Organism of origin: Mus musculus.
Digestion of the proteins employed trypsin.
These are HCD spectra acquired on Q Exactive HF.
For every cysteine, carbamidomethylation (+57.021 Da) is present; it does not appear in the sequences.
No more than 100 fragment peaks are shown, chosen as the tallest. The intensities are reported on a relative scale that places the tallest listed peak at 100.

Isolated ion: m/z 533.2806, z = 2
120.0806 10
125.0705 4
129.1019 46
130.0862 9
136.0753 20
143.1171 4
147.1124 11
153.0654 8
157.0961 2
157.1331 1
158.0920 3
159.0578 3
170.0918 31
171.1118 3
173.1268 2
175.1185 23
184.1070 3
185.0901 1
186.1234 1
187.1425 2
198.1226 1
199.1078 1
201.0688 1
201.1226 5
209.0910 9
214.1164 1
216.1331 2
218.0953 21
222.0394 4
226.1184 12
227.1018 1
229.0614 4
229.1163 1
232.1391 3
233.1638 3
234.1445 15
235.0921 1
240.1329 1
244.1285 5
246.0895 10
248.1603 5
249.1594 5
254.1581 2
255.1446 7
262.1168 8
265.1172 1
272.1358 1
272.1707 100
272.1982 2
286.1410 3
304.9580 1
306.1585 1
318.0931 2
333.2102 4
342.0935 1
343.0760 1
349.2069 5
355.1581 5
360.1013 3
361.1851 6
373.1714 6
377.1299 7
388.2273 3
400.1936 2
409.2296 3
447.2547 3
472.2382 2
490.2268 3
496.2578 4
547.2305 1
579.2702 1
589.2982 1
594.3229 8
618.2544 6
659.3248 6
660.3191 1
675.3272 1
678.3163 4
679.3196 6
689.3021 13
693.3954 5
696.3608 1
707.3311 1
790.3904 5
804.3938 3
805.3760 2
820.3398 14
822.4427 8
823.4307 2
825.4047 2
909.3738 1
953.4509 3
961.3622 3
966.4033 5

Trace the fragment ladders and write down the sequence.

The neutral mass of the precursor (m/z 533.2806, 2+) is 1064.547 Da.

y ions, from the C-terminus, starting at water plus a proton (19.018):
y1 147.1124: +128.0946 = K
y2 234.1445: +87.0321 = S
y3 333.2102: +99.0657 = V
y4 447.2547: +114.0445 = N
y5 594.3229: +147.0682 = F
y6 693.3954: +99.0725 = V
Subtract the last y ion from the whole peptide (MH+): 372.16 = tentatively W + W

Series: b; read from: N-terminus; start: a proton (1.007):
b2 244.1285: +243.1212 = a gap (could be D + K, or R + S, in either order)
b3 373.1714: +129.0429 = E
b4 472.2382: +99.0668 = V

That gives <gap 243.1212>EVFNVSK; these steps do not settle the rest.

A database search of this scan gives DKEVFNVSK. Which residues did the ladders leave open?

DK accounts for the 243.1212 gap (calc. 243.122).
Calculated mass 1064.550 Da; observed 1064.547 Da.

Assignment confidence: 99%
Peak labels: 120.0806 imm(F), 129.1019 y1-H2O, 130.0862 y1-NH3, 147.1124 y1, 216.1331 a2, 226.1184 b2-H2O, 227.1018 b2-NH3, 234.1445 y2, 244.1285 b2, 333.2102 y3, 355.1581 b3-H2O, 373.1714 b3, 447.2547 y4, 472.2382 b4, 594.3229 y5, 693.3954 y6
Probable second peptide in the scan: NMMAACDPR/2 at m/z 533.22, with 175.1185 y1, 246.0895 b2, 272.1707 y2, 377.1299 b3, 547.2305 y4, 689.3021 y6, 820.3398 y7